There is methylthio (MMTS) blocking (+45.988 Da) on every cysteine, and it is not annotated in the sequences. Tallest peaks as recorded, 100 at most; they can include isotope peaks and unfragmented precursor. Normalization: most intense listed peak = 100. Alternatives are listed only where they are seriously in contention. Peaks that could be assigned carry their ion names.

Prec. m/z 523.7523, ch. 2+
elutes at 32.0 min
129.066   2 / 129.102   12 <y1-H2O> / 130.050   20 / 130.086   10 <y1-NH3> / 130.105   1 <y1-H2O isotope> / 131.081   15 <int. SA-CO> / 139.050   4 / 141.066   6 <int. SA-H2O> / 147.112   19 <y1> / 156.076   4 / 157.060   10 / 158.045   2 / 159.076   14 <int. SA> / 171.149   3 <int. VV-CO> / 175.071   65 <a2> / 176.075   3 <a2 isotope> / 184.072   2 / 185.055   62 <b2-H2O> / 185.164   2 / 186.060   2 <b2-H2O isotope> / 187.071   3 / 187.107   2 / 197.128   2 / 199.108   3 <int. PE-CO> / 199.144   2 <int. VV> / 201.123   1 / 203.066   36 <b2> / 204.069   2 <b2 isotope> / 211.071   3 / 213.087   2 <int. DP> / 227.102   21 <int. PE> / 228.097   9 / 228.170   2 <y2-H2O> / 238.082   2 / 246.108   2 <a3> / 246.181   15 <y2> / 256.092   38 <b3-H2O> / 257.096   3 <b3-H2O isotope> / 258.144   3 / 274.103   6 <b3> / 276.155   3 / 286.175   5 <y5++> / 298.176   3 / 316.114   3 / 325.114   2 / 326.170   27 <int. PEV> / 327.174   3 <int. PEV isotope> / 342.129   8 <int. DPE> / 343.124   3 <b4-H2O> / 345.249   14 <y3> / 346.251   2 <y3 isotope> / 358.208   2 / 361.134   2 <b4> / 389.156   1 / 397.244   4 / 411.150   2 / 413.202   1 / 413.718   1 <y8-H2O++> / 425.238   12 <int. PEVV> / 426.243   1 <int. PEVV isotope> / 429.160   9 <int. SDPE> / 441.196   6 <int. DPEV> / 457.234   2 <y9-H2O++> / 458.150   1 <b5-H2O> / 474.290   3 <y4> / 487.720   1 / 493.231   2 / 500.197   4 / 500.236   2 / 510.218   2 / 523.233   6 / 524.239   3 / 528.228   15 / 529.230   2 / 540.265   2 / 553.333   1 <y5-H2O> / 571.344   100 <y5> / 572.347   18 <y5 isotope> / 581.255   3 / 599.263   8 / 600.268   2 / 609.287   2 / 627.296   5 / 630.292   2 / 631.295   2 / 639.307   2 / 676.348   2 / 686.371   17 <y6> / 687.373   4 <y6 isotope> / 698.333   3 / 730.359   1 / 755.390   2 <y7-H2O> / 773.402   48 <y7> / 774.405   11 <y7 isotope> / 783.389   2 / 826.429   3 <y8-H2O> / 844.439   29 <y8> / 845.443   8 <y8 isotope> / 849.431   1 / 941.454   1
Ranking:
1. DSASDPEVVK (confident, 99%)
Modified residues: none
Calculated monoisotopic mass: 1045.4928 Da
Explained intensity: 81%
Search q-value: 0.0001
Residues the ladder does not order: D1-S2

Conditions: Sample species: Marchantia polymorpha. Proteins were subjected to digestion with trypsin. Fragment spectra were generated by HCD and measured on Orbitrap Exploris 480.